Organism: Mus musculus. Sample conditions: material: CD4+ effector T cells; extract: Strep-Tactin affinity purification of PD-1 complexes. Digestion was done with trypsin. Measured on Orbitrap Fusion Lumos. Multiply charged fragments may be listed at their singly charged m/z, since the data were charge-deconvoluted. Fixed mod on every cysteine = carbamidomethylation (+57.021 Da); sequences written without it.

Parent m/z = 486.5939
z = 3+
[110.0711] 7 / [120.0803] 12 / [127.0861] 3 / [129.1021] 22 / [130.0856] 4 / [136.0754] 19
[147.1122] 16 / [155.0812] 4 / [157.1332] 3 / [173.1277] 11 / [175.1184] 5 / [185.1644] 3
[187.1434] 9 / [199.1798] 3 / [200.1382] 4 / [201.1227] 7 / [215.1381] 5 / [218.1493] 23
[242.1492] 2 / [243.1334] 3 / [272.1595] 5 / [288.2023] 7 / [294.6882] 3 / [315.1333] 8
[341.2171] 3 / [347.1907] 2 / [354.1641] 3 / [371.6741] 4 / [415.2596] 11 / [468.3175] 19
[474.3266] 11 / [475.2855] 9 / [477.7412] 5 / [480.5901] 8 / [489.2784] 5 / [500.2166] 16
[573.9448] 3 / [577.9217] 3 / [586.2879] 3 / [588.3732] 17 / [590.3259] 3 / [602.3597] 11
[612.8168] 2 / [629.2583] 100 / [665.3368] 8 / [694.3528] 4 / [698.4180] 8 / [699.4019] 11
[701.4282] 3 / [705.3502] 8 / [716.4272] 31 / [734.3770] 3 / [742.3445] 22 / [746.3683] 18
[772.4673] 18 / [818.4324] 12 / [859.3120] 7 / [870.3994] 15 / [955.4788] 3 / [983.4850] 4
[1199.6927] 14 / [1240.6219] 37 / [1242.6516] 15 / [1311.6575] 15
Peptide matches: {"M(+15.99)E(-18.01)LQEIQLKEAK": "45%", "M(+15.99)E(-18.01)IQEIQLKEAK": "40%"}
The I/L forms fit the peaks equally well.
Measured neutral mass: 1456.760 Da
Annotation, assuming the first: 129.1021 is y1-H2O | 130.0856 is y1-NH3 | 147.1122 is y1 | 200.1382 is y2-H2O | 201.1227 is y2-NH3 | 215.1381 is EI-CO internal | 218.1493 is y2 | 242.1492 is LQ internal | 243.1334 is EI internal | 294.6882 is y5 2+ | 347.1907 is y3 | 415.2596 is y7 2+ | 475.2855 is y4 | 480.5901 is prec-H2O 3+ | 500.2166 is b4 | 588.3732 is y5 | 629.2583 is b5 | 698.4180 is y6-H2O | 699.4019 is y6-NH3 | 716.4272 is y6 | 742.3445 is b6 | 870.3994 is b7 | 983.4850 is b8 | 1199.6927 is y10 | 1240.6219 is b10 | 1311.6575 is b11